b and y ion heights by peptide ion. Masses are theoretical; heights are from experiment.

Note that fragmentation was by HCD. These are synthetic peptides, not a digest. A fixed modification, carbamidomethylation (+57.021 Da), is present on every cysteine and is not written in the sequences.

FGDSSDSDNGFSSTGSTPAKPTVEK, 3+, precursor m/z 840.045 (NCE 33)
147.113:152 [y1+]
205.097:351 [b2+]
276.155:179 [y2+]
320.124:434 [b3+]
375.224:91 [y3+]
407.156:136 [b4+]
435.258:266 [y8++]
476.271:44 [y4+]
485.782:54 [y9++]
494.188:41 [b5+]
529.298:16 [y10++]
557.809:58 [y11++]
573.324:999 [y5+]
608.333:57 [y12++]
609.215:88 [b6+]
651.849:60 [y13++]
695.365:119 [y14++]
696.247:21 [b7+]
701.419:157 [y6+]
768.899:44 [y15++]
772.456:73 [y7+]
797.410:69 [y16++]
811.274:47 [b8+]
854.431:78 [y17++]
869.509:705 [y8+]
911.945:44 [y18++]
925.317:27 [b9+]
955.461:61 [y19++]
970.557:103 [y9+]
982.338:73 [b10+]
1012.974:40 [y20++]
1056.490:49 [y21++]
1057.589:88 [y10+]
1100.006:28 [y22++]
1114.610:215 [y11+]
1129.407:26 [b11+]
1186.030:22 [y24++]
1215.658:102 [y12+]
1302.690:97 [y13+]
1389.722:139 [y14+]
1536.790:14 [y15+]
1593.812:19 [y16+]

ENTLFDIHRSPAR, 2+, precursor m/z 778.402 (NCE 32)
175.119:266 [y1+]
244.093:82 [b2+]
343.209:102 [y3+]
345.140:175 [b3+]
362.204:44 [y6++]
418.746:999 [y7++]
430.241:191 [y4+]
458.225:40 [b4+]
476.260:58 [y8++]
549.794:35 [y9++]
586.342:19 [y5+]
606.336:52 [y10++]
656.860:57 [y11++]
691.347:21 [b12++]
713.881:226 [y12++]
720.320:34 [b6+]
723.401:21 [y6+]
833.404:13 [b7+]
836.485:63 [y7+]
951.512:31 [y8+]
970.463:22 [b8+]
1098.580:29 [y9+]
1126.564:37 [b9+]
1213.596:18 [b10+]
1381.686:69 [b12+]

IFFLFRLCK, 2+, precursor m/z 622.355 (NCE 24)
147.113:80 [y1+]
261.160:524 [b2+]
408.228:137 [b3+]
492.278:570 [y7++]
565.813:758 [y8++]
723.397:271 [y5+]
836.481:160 [y6+]
983.549:999 [y7+]

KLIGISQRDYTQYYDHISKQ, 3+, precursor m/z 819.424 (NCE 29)
147.076:999 [y1+]
242.186:130 [b2+]
275.171:225 [y2+]
355.270:103 [b3+]
362.203:218 [y3+]
525.376:67 [b5+]
612.346:106 [y5+]
922.932:218 [y14++]
966.448:121 [y15++]
991.492:148 [b16++]
1051.500:309 [y17++]
1091.550:105 [b18++]
1108.043:406 [y18++]
1164.585:150 [y19++]

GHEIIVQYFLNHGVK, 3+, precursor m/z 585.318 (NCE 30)
147.113:533 [y1+]
195.088:550 [b2+]
303.203:145 [y3+]
324.130:403 [b3+]
325.187:200 [b6++]
407.732:107 [y7++]
437.214:540 [b4+]
440.262:162 [y4+]
489.264:141 [y8++]
544.282:106 [b9++]
550.298:999 [b5+]
553.293:131 [y9++]
554.305:533 [y5+]
649.367:717 [b6+]
667.389:696 [y6+]
777.425:507 [b7+]
804.420:149 [b14++]
814.457:748 [y7+]
977.520:689 [y8+]
1105.579:217 [y9+]

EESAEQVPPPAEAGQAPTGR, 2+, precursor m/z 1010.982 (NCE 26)
232.140:2 [y2+]
259.092:7 [b2+]
346.124:5 [b3+]
417.162:14 [b4+]
430.241:37 [y4+]
501.278:17 [y5+]
527.767:2 [y11++]
546.204:27 [b5+]
576.294:9 [y12++]
624.820:164 [y13++]
629.337:2 [y6+]
674.263:81 [b6+]
686.358:12 [y7+]
773.331:416 [b7+]
802.905:5 [y16++]
870.384:21 [b8+]
886.438:11 [y9+]
957.475:3 [y10+]
967.437:2 [b9+]
1054.528:18 [y11+]
1151.580:54 [y12+]
1248.633:999 [y13+]
1335.606:2 [b13+]
1347.702:35 [y14+]
1475.760:8 [y15+]
1520.686:2 [b15+]
1591.724:6 [b16+]

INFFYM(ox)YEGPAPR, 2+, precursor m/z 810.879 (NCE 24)
175.119:30 [y1+]
228.134:999 [b2+]
272.172:319 [y2+]
343.209:25 [y3+]
375.203:702 [b3+]
440.262:205 [y4+]
468.716:16 [y8++]
497.283:658 [y5+]
522.271:106 [b4+]
550.247:154 [y9++]
623.782:102 [y10++]
626.326:288 [y6+]
685.334:53 [b5+]
697.316:367 [y11++]
754.337:114 [y12++]
789.389:406 [y7+]
832.370:58 [b6+]
936.424:413 [y8+]
995.433:29 [b7+]
1099.488:709 [y9+]
1124.476:40 [b8+]
1181.497:14 [b9+]
1246.556:416 [y10+]
1278.550:5 [b10+]
1349.587:19 [b11+]
1393.625:225 [y11+]
1507.667:25 [y12+]

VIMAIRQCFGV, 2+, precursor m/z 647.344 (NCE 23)
118.086:25 [y1+]
175.108:138 [y2+]
213.160:653 [b2+]
322.176:154 [y3+]
344.200:164 [b3+]
415.237:222 [b4+]
440.229:43 [y7++]
475.747:13 [y8++]
482.207:53 [y4+]
486.760:82 [b8++]
528.321:61 [b5+]
541.268:355 [y9++]
560.294:58 [b9++]
588.804:95 [b10++]
597.810:70 [y10++]
610.265:61 [y5+]
684.423:112 [b6+]
766.366:329 [y6+]
812.481:90 [b7+]
879.451:284 [y7+]
950.488:456 [y8+]
972.512:235 [b8+]
1081.528:999 [y9+]
1119.580:122 [b9+]
1176.602:54 [b10+]
1194.612:36 [y10+]